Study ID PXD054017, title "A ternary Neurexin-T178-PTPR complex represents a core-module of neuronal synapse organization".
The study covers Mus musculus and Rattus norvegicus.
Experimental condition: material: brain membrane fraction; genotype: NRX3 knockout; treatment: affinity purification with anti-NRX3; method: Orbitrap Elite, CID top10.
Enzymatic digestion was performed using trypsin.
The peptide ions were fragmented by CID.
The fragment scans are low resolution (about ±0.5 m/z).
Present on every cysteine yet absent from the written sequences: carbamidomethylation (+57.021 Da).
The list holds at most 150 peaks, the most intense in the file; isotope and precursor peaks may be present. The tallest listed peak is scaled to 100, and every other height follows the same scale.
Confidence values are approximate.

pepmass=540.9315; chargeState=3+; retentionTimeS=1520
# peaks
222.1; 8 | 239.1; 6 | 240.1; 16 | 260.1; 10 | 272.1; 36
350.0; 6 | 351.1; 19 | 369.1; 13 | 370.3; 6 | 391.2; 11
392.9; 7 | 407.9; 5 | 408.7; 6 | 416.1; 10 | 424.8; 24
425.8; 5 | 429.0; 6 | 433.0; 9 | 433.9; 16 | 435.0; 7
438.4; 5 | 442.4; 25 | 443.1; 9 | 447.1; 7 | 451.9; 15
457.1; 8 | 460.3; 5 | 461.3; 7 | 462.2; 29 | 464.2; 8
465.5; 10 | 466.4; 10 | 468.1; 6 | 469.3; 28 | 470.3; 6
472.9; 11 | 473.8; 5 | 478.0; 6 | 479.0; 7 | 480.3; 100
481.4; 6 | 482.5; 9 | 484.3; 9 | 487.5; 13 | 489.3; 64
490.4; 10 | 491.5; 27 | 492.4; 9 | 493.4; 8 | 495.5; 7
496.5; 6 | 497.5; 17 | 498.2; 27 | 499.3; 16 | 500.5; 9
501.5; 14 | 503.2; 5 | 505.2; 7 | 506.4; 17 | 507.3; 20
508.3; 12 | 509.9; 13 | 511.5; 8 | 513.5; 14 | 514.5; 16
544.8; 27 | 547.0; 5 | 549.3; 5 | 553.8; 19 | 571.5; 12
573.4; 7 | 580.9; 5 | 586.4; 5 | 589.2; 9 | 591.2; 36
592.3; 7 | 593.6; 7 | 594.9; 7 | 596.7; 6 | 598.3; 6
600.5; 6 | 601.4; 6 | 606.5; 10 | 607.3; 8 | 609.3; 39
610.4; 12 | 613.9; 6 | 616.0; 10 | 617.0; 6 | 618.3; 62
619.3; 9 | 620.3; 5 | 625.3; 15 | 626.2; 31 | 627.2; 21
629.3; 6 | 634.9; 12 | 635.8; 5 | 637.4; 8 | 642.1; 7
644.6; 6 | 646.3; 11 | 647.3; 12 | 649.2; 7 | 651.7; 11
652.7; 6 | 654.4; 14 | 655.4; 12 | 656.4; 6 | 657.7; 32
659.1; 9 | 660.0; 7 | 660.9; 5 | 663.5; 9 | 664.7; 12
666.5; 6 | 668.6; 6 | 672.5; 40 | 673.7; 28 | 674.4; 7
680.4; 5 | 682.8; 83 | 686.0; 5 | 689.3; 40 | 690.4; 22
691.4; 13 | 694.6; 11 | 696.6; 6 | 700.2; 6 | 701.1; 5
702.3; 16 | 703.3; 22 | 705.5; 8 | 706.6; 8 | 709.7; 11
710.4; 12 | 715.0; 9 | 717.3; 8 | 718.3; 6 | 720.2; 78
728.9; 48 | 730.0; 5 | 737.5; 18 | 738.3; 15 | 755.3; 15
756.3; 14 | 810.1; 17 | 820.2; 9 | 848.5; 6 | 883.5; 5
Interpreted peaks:
m/z 260.1: y2
m/z 391.2: y3
m/z 462.2: y4
m/z 591.2: y5
m/z 720.2: y6
m/z 848.5: y7
m/z 424.8: y7^2
m/z 489.3: y8^2
m/z 553.8: y9^2
m/z 618.3: y10^2
m/z 682.8: y11^2
m/z 616.0: b10^2
m/z 626.2: b5-H2O
m/z 728.9: b12-H2O^2
m/z 592.3: y5 iso1
Proposed sequence: QKEEEEKEEAMLK
Assignment confidence: 99%
Runners-up: nothing close
PTMs: none; Molecular formula: C67H113N17O27S; Calculated mass: 1619.7713 Da; Precursor mass error: +0.9 ppm; Explained intensity: 24%; Bonds covered: 10 of 12; Measured neutral mass: 1619.773 Da